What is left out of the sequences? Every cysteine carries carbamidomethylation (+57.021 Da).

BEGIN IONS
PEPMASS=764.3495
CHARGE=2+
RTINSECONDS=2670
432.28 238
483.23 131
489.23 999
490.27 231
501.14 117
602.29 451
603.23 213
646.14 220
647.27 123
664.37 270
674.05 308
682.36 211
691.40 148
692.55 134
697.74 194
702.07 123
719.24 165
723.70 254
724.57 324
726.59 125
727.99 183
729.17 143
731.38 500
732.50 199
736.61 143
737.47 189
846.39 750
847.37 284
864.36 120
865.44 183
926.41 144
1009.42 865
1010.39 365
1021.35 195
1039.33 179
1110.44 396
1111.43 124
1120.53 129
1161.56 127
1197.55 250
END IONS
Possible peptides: {"AGSDSTYDEIGGLSR": "secure"}
Modifications: none | Chemical formula: C62H98N18O27 | Monoisotopic mass: 1526.6849 Da | Cleavages seen: 8 of 14 | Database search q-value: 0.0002 | Precursor neutral mass: 1526.684 Da | Order not shown by the fragments: A1-D4, G12-R15
Assignments: 432.28 [y4], 489.23 [y5], 490.27 [y5+i], 501.14 [b6-H2O], 602.29 [y6], 603.23 [y6+i], 682.36 [b7], 731.38 [y7], 732.50 [y7+i], 846.39 [y8], 847.37 [y8+i], 926.41 [b9], 1009.42 [y9], 1010.39 [y9+i], 1021.35 [b10-H2O], 1039.33 [b10], 1110.44 [y10], 1111.43 [y10+i], 1197.55 [y11]

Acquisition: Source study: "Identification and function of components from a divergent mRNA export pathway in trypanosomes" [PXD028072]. organism=Trypanosoma cruzi Dm28c. Recorded for this sample: strain: Dm28c; genotype: wild type. Proteolytic enzyme: trypsin. Analysis was carried out on LTQ Orbitrap XL ETD. Fragments were measured at unit resolution, so match them within 0.5 m/z.